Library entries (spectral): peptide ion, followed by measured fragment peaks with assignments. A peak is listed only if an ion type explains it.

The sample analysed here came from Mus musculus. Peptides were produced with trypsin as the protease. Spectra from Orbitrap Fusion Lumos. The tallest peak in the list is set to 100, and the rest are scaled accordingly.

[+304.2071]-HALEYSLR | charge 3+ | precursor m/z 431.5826
102.056 4 immonium E
110.072 47 immonium H
112.088 4 immonium R-NH3
136.076 18 immonium Y
157.134 10 int. AL-CO
158.093 12 y1-NH3
173.129 10 int. SL-CO
175.120 33 y1
185.130 5 int. AL
201.125 5 int. SL
215.140 4 int. LE-CO
221.641 100 b1²⁺
243.135 7 int. LE
257.160 26 b2²⁺
265.120 3 int. EY-CO
271.177 11 y2-NH3
275.103 3 int. EY-H2O
288.205 4 y2
293.117 2 int. EY
305.215 20 cleaved tag
314.172 3 int. ALE
358.209 7 y3-NH3
362.136 4 int. EYS-H2O
375.236 15 y3
378.226 4 b4²⁺
380.146 3 int. EYS
414.281 17 a1
442.275 73 b1
485.320 4 a2
513.314 27 b2
521.274 3 y4-NH3
538.300 35 y4
649.332 8 y5-H2O
667.344 42 y5
780.428 20 y6
851.464 14 y7
Est. probability: 0.99

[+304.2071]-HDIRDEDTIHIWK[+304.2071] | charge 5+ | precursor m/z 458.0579
110.072 100 immonium H
159.092 13 immonium W
221.642 5 b1²⁺
223.156 3 int. IH-CO
251.151 3 int. IH
279.154 3 b2²⁺
305.218 6 cleaved tag
310.692 4 y2-NH3²⁺
395.867 3 b7³⁺
414.279 1 a1
451.323 25 y1
471.260 1 b5²⁺
535.784 2 b6²⁺
557.304 14 b2
593.297 28 b7²⁺
634.818 10 b8-H2O²⁺
637.401 18 y2
643.822 26 b8²⁺
691.354 3 b9-H2O²⁺
691.860 3 b9-H2O²⁺+i
700.364 10 b9²⁺
750.488 2 y3
1286.639 1 b8
Est. probability: 0.99

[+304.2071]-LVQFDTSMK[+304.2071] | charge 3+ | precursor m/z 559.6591
101.071 28 immonium Q
104.053 15 immonium M
120.081 85 immonium F
161.093 4 int. TS-CO
171.077 10 int. TS-H2O
189.088 6 int. TS
228.136 4 int. VQ
235.108 3 int. FD-CO
263.104 14 int. FD
291.686 2 y2²⁺
305.216 15 cleaved tag
390.305 18 a1
391.161 2 int. QFD
418.300 96 b1
451.322 73 y1
489.377 9 a2
517.369 100 b2
582.362 40 y2
617.434 9 a3
645.428 77 b3
651.388 3 y3-H2O
669.394 26 y3
764.504 5 a4
770.440 8 y4
792.490 7 b4
885.467 4 y5
890.493 2 b5-NH3
907.529 9 b5
990.564 2 b6-H2O
1077.604 2 b7-H2O
Est. probability: 0.99

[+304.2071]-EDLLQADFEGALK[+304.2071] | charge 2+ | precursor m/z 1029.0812
451.323 89 y1
549.287 100 b2
564.411 59 y2
662.372 82 b3
692.464 37 y4
775.458 64 b4
Est. probability: 0.99